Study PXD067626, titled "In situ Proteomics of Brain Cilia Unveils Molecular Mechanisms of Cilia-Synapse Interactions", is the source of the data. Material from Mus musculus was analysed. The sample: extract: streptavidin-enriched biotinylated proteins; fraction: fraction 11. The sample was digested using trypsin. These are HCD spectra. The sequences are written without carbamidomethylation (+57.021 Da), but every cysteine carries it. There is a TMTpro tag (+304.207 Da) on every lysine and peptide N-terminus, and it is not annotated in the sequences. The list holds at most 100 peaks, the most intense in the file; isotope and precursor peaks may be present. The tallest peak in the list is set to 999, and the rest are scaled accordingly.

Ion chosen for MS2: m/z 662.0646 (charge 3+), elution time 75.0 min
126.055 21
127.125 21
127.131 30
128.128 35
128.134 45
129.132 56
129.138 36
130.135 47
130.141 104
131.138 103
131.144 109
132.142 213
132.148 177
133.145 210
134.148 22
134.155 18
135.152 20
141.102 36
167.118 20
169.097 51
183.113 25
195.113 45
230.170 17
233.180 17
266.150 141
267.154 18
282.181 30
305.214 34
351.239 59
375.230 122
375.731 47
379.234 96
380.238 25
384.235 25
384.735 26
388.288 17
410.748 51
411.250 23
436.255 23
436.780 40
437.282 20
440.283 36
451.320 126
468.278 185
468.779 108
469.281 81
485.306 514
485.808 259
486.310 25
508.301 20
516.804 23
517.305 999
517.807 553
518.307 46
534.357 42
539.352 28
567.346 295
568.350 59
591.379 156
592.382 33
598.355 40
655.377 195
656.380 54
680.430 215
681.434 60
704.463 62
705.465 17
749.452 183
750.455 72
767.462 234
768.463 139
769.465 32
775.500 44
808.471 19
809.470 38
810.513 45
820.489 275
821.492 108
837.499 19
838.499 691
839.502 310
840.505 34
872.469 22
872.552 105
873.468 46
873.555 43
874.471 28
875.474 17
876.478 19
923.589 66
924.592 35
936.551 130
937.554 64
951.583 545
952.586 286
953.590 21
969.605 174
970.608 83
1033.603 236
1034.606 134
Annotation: 451.320 = y1, 598.355 = y2, 655.377 = y3, 384.735 = y4²⁺, 936.551 = y6, 1033.603 = y7, 517.305 = y7²⁺, 468.278 = b1, 567.346 = b2, 680.430 = b3, 767.462 = b4, 838.499 = b5, 951.583 = b6, 534.357 = y2-CH4SO, 591.379 = y3-CH4SO, 704.463 = y4-CH4SO, 750.455 = y4-H2O, 775.500 = y5-CH4SO, 872.552 = y6-CH4SO, 969.605 = y7-CH4SO, 485.306 = y7-CH4SO²⁺, 749.452 = b4-H2O, 820.489 = b5-H2O, 440.283 = a1, 539.352 = a2, 923.589 = a6, 141.102 = int. PA-CO, 167.118 = int. PP-CO, 169.097 = int. PA, 195.113 = int. PP, 266.150 = int. PPA, 282.181 = int. AIP, 379.234 = int. AIPP, 436.255 = int. PPALG, 305.214 = tag ion, 127.125 = tag reporter, 127.131 = tag reporter, 128.128 = tag reporter, 128.134 = tag reporter, 129.132 = tag reporter, 129.138 = tag reporter, 130.135 = tag reporter, 130.141 = tag reporter, 131.138 = tag reporter, 131.144 = tag reporter, 132.142 = tag reporter, 132.148 = tag reporter, 133.145 = tag reporter, 134.148 = tag reporter, 134.155 = tag reporter, 135.152 = tag reporter, 267.154 = int. PPA iso1, 380.238 = int. AIPP iso1, 469.281 = b1 iso1, 485.808 = y7-CH4SO²⁺ iso1, 486.310 = y7-CH4SO²⁺ iso2, 517.807 = y7²⁺ iso1, 518.307 = y7²⁺ iso2, 568.350 = b2 iso1, 592.382 = y3-CH4SO iso1, 656.380 = y3 iso1, 681.434 = b3 iso1, 705.465 = y4-CH4SO iso1, 768.463 = b4 iso1, 769.465 = b4 iso2, 821.492 = b5-H2O iso1, 839.502 = b5 iso1, 840.505 = b5 iso2, 873.555 = y6-CH4SO iso1, 924.592 = a6 iso1, 937.554 = y6 iso1, 952.586 = b6 iso1, 953.590 = b6 iso2, 970.608 = y7-CH4SO iso1, 1034.606 = y7 iso1
Top candidate: YVISAIPPALGM(+15.99)K
Confidence: 99%
PTMs: oxidation on M12
Theoretical neutral mass: 1983.1724 Da
Precursor mass error: -0.2 ppm
Explained intensity: 92%
Bond coverage: 11 of 12
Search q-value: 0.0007
Source protein: Amine oxidase [flavin-containing] B (Maob, Q8BW75)
Organism: Mus musculus
Stretches of unproven order: P8-A9